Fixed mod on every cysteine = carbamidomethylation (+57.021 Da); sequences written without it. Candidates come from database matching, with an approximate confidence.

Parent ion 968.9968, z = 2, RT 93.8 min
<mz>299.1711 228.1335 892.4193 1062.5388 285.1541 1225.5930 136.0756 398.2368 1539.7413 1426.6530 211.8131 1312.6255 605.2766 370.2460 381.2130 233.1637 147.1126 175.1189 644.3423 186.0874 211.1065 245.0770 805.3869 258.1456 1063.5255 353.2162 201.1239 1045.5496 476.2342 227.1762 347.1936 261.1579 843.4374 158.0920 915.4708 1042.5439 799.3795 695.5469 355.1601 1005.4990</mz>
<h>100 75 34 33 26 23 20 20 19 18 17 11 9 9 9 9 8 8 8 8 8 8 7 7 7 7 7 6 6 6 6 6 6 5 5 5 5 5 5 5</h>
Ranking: {"INAVLNSYGISSIEEAEK": "99%"}
Modified residues: none; Molecular formula: C84H137N21O31; Precursor error: +0.1 ppm; Intensity explained: 84%; Bonds covered: 14 of 17; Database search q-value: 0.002; Measured neutral mass: 1935.979 Da; Termini: one end was not made by the enzyme; Residues the ladder does not order: I1-N2, S12-I13, A16-E17
Assignments:
136.0756  imm Y
147.1126  y1
158.0920  internal NA-CO
186.0874  internal NA
201.1239  internal IS
211.1065  b2-NH3
228.1335  b2
258.1456  y2-H2O
285.1541  internal NAV
299.1711  b3
347.1936  y3
370.2460  a4
381.2130  b4-NH3
398.2368  b4
476.2342  y4
605.2766  y5
805.3869  y7
892.4193  y8
915.4708  b9-NH3
1005.4990  y9
1045.5496  b10
1062.5388  y10
1063.5255  y10 isotope
1225.5930  y11
1312.6255  y12
1426.6530  y13
1539.7413  y14

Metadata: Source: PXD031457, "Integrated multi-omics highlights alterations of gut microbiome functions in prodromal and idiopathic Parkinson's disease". Recorded for this sample: organism: human gut metagenome; material: feces. Digestion was done with trypsin. MS/MS acquired on Q Exactive HF.